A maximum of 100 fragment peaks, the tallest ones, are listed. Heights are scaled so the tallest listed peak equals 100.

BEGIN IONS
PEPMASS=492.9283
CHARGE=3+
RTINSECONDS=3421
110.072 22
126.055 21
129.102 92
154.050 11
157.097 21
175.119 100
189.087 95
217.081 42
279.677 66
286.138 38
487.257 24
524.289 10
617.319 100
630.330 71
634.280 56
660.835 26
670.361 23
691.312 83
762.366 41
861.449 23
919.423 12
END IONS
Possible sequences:
#1 SRGEGFGVEVQRR (90%)
Modifications: none
Chemical formula: C61H101N23O20
Calculated mass: 1475.7593 Da
Mass error: +2.5 ppm
Share of listed intensity explained: 56%
Observed mass: 1475.763 Da
Order not shown by the fragments: S1-R2, G3-E4, G5-G7, V8-E9, V10-R12
Fragment matches: 175.12 is y1, 617.32 is y11++, 129.10 is internal GV-CO, 691.31 is b7, 279.68 is y4++, 286.14 is internal GVE, 670.36 is y5-NH3, 157.10 is internal GV, 919.42 is b9, 524.29 is y9++

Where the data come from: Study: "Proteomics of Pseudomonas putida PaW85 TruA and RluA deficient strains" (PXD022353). Biological source: Pseudomonas putida KT2440. Conditions of this sample: strain: PaW85 (KT2440 isogenic); material: whole cells; genotype: wild type; medium: M9 glucose + casamino acids; time: mid-log phase. The peptides result from digestion with trypsin. MS/MS acquired on LTQ Orbitrap XL.